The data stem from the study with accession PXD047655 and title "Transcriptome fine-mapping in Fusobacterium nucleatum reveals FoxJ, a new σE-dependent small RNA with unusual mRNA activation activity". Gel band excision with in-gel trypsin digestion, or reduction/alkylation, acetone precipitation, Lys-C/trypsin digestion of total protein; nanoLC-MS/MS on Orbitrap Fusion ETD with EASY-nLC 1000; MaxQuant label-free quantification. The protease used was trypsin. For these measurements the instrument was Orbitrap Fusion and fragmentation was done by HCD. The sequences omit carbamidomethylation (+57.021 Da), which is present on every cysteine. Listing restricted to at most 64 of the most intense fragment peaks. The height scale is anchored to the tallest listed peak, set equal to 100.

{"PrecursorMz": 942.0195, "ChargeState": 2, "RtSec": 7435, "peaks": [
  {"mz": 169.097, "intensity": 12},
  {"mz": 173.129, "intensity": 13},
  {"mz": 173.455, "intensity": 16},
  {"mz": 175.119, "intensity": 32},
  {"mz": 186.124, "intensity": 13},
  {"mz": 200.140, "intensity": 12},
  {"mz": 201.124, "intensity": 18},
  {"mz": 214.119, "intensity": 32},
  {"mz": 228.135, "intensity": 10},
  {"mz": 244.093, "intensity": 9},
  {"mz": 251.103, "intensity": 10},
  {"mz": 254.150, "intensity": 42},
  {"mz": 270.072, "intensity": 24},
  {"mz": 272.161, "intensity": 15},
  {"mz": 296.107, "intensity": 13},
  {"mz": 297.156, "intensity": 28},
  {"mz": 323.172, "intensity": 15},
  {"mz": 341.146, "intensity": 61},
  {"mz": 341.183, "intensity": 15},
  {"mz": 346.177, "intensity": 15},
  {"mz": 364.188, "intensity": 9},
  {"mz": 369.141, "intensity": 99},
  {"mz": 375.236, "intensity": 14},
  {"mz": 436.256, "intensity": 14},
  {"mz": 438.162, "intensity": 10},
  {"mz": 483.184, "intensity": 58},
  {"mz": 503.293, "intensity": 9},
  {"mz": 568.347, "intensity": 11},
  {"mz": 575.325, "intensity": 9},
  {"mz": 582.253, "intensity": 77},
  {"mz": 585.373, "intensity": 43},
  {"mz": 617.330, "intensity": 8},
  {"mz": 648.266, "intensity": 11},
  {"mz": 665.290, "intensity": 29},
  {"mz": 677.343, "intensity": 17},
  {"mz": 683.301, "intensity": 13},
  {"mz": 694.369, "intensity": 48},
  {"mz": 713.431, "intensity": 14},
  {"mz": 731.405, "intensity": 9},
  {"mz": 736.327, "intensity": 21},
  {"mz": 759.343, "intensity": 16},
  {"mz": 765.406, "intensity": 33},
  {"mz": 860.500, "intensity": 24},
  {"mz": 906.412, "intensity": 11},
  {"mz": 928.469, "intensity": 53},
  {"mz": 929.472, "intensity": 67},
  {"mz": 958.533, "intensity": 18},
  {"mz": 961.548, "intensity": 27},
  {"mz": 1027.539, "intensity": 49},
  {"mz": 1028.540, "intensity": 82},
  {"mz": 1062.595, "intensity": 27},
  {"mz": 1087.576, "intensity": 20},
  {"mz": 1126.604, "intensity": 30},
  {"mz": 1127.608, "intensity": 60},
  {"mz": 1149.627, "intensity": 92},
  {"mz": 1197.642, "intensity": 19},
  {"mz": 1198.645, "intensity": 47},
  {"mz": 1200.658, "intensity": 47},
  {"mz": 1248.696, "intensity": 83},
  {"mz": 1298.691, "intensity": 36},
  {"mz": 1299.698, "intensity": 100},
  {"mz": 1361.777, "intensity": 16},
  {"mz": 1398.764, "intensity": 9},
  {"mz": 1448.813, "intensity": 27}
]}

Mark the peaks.
1149.627 is y10, 1248.696 is y11, 585.373 is y5, 254.150 is b3-H2O, 175.119 is y1, 1062.595 is y9, 1448.813 is y13, 961.548 is y8, 860.500 is y7, 1361.777 is y12, 272.161 is b3, 346.177 is int SLY-H2O, 375.236 is y3, 713.431 is y6, 568.347 is y5-NH3, 364.188 is int SLY, 617.330 is b6-H2O

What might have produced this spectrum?
- ASLYSIVSTTFQPISLR [firm]

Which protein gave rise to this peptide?
Disulfide isomerase (HMPREF0397_0026, D5R9Z1), residues 1118 to 1134.